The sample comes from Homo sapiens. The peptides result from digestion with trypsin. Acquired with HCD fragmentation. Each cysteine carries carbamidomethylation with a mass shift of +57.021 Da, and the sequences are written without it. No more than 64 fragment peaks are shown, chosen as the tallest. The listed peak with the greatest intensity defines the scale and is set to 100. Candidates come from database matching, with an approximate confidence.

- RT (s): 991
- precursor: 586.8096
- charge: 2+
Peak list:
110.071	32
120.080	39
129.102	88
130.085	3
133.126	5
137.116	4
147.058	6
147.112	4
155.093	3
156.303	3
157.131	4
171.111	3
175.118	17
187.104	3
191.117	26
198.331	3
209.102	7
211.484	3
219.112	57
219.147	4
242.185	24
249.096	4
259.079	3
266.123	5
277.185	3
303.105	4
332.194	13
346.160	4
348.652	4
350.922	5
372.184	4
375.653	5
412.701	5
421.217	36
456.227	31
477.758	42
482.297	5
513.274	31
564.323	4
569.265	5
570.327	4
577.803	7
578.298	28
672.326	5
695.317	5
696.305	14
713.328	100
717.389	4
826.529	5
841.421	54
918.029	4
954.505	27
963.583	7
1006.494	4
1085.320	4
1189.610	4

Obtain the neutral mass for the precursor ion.
1171.605 Da, calculated as (m/z − 1.00728) × 2.

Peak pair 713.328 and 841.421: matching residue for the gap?
Spacing 128.093 -> lysine (K), residue mass 128.095.

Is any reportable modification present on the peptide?
No, there is none to report.

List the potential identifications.
FALKQEGHSR
Assignment confidence: very high, 99%

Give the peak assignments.
imm. H = 110.07, imm. F = 120.08, y1 = 175.12, a2 = 191.12, b2 = 219.11, internal LK = 242.19, b3 = 332.19, y6-NH3++ = 348.65, y7-NH3++ = 412.70, y7++ = 421.22, y4 = 456.23, y8++ = 477.76, y9++ = 513.27, prec-H2O++ = 577.80, prec-NH3++ = 578.30, y6-H2O = 695.32, y6-NH3 = 696.31, y6 = 713.33, b6 = 717.39, y7 = 841.42, y8 = 954.51